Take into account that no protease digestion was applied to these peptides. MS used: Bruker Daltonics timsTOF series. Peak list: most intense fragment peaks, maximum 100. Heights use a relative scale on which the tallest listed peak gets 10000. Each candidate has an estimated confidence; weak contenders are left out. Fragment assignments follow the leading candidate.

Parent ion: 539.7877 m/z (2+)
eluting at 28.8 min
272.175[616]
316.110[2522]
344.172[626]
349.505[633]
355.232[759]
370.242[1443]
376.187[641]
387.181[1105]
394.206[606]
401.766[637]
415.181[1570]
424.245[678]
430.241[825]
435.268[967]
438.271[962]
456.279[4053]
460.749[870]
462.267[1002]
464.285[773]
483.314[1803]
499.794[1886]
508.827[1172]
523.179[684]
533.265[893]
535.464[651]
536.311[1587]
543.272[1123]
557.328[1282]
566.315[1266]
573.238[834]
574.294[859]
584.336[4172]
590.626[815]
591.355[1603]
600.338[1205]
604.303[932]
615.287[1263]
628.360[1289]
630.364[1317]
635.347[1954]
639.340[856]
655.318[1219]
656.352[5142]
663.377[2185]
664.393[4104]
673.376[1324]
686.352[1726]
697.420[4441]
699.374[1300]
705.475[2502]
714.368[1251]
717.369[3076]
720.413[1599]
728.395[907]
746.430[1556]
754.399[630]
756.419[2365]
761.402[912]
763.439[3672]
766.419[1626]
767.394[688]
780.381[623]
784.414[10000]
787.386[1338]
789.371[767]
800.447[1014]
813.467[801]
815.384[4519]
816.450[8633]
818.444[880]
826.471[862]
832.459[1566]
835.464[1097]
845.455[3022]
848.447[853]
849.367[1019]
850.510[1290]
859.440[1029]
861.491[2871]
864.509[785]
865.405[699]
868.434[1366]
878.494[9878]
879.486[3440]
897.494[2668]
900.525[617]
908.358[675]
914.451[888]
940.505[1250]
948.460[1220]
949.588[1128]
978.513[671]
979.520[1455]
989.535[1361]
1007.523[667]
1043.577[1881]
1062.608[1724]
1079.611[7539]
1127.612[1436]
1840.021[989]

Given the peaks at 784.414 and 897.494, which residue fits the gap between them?
They sit 113.080 apart, and that matches leucine or isoleucine (L/I) (residue mass 113.084).

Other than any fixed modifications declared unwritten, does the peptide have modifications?
No, none.

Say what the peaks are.
- y4, 536.311
- y5, 664.393
- y7, 878.494
- y8, 1007.523
- b3, 316.110
- b4, 415.181
- b5, 543.272
- b6, 656.352
- b7, 784.414
- b8, 897.494
- y6-NH3, 746.430
- y8-H2O, 989.535
- b6-NH3, 639.340
- b7-H2O, 766.419
- b7-NH3, 767.394
- b8-H2O, 879.486
- a4, 387.181
- a6, 628.360
- a7, 756.419
- internal-LQL, 355.232
- internal-KLQ, 370.242
- internal-DVKL, 456.279

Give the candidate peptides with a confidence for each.
AEDVKLQLY, probability 0.99

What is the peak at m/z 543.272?
Peak at m/z 543.272, assigned b5: the first 5 residues (AEDVK), charge 1+.

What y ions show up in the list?
y4, y5, y7 and y8.